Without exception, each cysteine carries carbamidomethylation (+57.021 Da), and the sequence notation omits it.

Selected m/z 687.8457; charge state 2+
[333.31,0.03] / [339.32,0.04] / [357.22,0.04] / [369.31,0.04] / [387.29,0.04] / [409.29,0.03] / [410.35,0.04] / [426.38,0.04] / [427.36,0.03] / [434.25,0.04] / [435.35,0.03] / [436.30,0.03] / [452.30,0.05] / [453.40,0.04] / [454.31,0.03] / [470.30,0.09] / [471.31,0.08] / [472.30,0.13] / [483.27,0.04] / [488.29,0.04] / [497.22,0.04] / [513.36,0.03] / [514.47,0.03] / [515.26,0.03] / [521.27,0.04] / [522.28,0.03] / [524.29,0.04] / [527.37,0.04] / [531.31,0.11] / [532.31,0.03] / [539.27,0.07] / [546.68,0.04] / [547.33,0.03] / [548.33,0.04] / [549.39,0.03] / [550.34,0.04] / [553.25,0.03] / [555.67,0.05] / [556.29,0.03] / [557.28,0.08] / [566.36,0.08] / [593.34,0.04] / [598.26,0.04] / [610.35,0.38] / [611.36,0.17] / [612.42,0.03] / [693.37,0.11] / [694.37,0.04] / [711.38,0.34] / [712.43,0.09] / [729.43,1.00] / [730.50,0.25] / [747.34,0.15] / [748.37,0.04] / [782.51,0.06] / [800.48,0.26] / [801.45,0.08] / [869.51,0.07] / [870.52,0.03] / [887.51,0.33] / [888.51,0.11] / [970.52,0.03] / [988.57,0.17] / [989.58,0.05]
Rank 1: LDGTTSATPPTGTR
Probability correct: 0.99
Other candidates: none close
PTMs: none | Calculated monoisotopic mass: 1373.6787 Da | Bond coverage: 8 of 13 | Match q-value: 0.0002 | Precursor neutral mass: 1373.677 Da | Residues the ladder does not order: L1-T4, G12-R14
Matched peaks:
[333.31,0.03] "y3" / [339.32,0.04] "?" / [357.22,0.04] "?" / [369.31,0.04] "b4-H2O" / [387.29,0.04] "b4" / [409.29,0.03] "?" / [410.35,0.04] "?" / [426.38,0.04] "?" / [427.36,0.03] "?" / [434.25,0.04] "y4" / [435.35,0.03] "?" / [436.30,0.03] "?" / [452.30,0.05] "?" / [453.40,0.04] "?" / [454.31,0.03] "?" / [470.30,0.09] "b5-H2O" / [471.31,0.08] "?" / [472.30,0.13] "?" / [483.27,0.04] "?" / [488.29,0.04] "b5" / [497.22,0.04] "?" / [513.36,0.03] "y5-H2O" / [514.47,0.03] "?" / [515.26,0.03] "?" / [521.27,0.04] "?" / [522.28,0.03] "?" / [524.29,0.04] "?" / [527.37,0.04] "?" / [531.31,0.11] "y5" / [532.31,0.03] "y5 M+1" / [539.27,0.07] "?" / [546.68,0.04] "?" / [547.33,0.03] "a6" / [548.33,0.04] "?" / [549.39,0.03] "?" / [550.34,0.04] "?" / [553.25,0.03] "?" / [555.67,0.05] "?" / [556.29,0.03] "?" / [557.28,0.08] "b6-H2O" / [566.36,0.08] "?" / [593.34,0.04] "?" / [598.26,0.04] "?" / [610.35,0.38] "y6-H2O" / [611.36,0.17] "?" / [612.42,0.03] "?" / [693.37,0.11] "?" / [694.37,0.04] "?" / [711.38,0.34] "y7-H2O" / [712.43,0.09] "?" / [729.43,1.00] "y7" / [730.50,0.25] "y7 M+1" / [747.34,0.15] "b8" / [748.37,0.04] "b8 M+1" / [782.51,0.06] "y8-H2O" / [800.48,0.26] "y8" / [801.45,0.08] "y8 M+1" / [869.51,0.07] "y9-H2O" / [870.52,0.03] "?" / [887.51,0.33] "y9" / [888.51,0.11] "y9 M+1" / [970.52,0.03] "y10-H2O" / [988.57,0.17] "y10" / [989.58,0.05] "y10 M+1"

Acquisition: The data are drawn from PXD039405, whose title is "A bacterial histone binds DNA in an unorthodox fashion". Sample conditions: organism: Bdellovibrio bacteriovorus; material: cells; extract: sucrose gradient top fraction (soluble cytosolic proteins); method: LTQ Orbitrap Velos, CID, 120 min stepped gradient. The peptides come from proteins digested with trypsin. Fragmentation technique: CID. Fragments were measured at unit resolution, so match them within 0.5 m/z.